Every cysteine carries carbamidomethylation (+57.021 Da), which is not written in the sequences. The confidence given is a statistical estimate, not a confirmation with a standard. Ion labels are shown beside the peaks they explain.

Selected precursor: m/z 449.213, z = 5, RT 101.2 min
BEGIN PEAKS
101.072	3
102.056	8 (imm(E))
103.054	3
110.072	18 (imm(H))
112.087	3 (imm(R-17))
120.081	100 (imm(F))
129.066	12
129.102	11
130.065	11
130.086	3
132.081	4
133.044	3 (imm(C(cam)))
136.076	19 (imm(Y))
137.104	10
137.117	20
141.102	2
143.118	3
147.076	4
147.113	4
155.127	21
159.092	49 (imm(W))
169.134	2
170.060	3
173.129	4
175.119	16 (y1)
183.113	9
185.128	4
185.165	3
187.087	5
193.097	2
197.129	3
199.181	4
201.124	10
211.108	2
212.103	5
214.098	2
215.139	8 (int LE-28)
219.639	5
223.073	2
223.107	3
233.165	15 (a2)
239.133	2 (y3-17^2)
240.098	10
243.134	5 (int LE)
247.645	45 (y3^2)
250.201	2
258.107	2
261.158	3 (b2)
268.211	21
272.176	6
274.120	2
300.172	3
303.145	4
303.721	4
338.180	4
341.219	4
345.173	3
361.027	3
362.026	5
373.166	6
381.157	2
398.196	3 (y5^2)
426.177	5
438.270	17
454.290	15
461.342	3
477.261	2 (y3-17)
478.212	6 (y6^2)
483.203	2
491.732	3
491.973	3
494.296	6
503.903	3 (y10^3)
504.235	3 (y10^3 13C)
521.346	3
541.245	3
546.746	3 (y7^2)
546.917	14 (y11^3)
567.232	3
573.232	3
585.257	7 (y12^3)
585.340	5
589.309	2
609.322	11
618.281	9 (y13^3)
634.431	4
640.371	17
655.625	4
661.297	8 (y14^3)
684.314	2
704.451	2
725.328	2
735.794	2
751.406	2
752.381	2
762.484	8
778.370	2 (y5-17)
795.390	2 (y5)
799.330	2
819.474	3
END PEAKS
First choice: FLEVDERNFHCWDYRR - near certain, 99%
Modified residues: only the fixed ones | Cleavages seen: 10 of 15 | Residues the ladder does not order: F1-L2, R7-F9, W12-D13, Y14-R15

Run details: Taxon: Homo sapiens. Conditions of this sample: material: breast tumour tissue (FFPE) spiked with super-SILAC mix. The protease here was trypsin. Fragment ions were generated by HCD.